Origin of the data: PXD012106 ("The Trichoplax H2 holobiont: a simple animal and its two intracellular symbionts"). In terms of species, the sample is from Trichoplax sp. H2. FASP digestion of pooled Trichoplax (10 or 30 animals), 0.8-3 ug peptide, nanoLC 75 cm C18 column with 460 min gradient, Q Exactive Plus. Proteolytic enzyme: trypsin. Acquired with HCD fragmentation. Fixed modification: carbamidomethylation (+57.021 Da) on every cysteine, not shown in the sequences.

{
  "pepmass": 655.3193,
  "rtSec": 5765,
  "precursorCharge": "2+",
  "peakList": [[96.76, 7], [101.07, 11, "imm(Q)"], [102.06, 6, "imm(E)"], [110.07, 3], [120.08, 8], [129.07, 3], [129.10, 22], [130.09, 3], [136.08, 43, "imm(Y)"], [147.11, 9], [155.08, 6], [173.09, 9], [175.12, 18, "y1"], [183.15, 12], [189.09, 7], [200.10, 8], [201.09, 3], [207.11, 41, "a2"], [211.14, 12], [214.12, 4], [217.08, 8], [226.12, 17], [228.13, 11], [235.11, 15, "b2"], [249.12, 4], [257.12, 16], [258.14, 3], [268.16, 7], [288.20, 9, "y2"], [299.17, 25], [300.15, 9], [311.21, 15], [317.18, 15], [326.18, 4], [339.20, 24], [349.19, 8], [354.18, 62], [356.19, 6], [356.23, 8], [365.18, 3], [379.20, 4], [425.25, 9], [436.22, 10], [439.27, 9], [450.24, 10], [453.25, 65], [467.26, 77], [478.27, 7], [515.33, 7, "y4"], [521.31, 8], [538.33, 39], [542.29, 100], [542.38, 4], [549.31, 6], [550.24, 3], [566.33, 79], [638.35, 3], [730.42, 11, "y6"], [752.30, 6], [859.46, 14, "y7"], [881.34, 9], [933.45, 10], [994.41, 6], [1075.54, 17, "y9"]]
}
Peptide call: AYSEESQNLIR
Confidence in the match: 0.90
Mods: none
Molecular formula: C55H88N16O21
Monoisotopic mass: 1308.6310 Da
Mass error: -5.3 ppm
Share of listed intensity explained: 19%
Bonds covered: 6 of 10
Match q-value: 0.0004
Protein match: Expressed protein (TRIADDRAFT_64012, B3RZH5)
Position in protein: 40-50
Precursor neutral mass: 1308.624 Da